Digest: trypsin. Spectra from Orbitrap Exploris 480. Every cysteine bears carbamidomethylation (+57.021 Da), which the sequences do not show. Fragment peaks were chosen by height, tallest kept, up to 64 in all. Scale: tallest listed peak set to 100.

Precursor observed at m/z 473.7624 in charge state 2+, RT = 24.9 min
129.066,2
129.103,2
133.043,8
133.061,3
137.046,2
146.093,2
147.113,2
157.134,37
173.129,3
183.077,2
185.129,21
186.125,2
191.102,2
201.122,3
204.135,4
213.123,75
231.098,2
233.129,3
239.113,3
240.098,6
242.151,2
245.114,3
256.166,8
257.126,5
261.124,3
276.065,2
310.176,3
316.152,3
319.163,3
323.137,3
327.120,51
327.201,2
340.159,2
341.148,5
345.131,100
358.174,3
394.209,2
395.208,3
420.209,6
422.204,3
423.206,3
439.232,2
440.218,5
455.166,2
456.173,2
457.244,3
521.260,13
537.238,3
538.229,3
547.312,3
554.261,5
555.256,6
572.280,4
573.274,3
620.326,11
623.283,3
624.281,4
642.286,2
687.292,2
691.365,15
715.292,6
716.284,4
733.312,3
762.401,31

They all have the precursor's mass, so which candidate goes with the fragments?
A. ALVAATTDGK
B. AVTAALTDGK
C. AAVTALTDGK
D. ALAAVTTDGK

D, which is ALAAVTTDGK.

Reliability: 99%
Marked peaks:
129.103  y1-H2O
147.113  y1
157.134  a2
185.129  b2
186.125  y2-H2O
204.135  y2
242.151  internal AAV
256.166  b3
319.163  y3
327.201  b4
420.209  y4
521.260  y5
620.326  y6
691.365  y7
762.401  y8